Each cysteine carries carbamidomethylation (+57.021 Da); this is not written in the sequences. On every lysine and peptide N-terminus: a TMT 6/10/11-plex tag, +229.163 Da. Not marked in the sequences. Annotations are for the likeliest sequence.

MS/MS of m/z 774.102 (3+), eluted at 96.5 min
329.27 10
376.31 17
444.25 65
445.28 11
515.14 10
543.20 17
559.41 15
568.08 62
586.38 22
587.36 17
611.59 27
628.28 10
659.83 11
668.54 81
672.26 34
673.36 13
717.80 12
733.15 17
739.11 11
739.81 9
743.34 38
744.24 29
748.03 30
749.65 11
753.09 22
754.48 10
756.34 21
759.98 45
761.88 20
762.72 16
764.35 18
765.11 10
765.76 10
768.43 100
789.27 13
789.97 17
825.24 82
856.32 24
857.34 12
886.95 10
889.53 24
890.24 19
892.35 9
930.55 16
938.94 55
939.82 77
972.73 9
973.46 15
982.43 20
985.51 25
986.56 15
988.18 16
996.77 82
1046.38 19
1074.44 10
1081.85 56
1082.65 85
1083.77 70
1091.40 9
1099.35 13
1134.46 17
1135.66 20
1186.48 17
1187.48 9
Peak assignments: b1 (329.27) | y1 (376.31) | b2 (444.25) | b2 isotope (445.28) | b3 (543.20) | y8++ (568.08) | y9++ (611.59) | y10++ (668.54) | b4 (672.26) | b4 isotope (673.36) | y11++ (733.15) | b5 (743.34) | b13-H2O++ (748.03) | p-H2O+++ (768.43) | y13++ (825.24) | y14++ (889.53) | y15++ (938.94) | b16++ (973.46) | b7 (985.51) | b7 isotope (986.56) | y16++ (996.77) | b9 (1186.48) | b9 isotope (1187.48)
Rank 1: VDVEALENSPGATYIRK - 99%
Formula: C97[13C]8H172N24[15N]2O32 | Share of listed intensity explained: 49% | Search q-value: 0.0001 | From protein: Signal recognition particle subunit SRP72 (Srp72, F8VQC1) | Organism: Mus musculus | Precursor neutral mass: 2319.284 Da

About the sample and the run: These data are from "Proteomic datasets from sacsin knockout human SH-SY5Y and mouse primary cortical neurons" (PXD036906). The sample comes from Mus musculus. Proteins were cut into peptides with trypsin. Method used for fragmentation: CID. Low-resolution MS/MS; allow 0.5 m/z on fragment masses.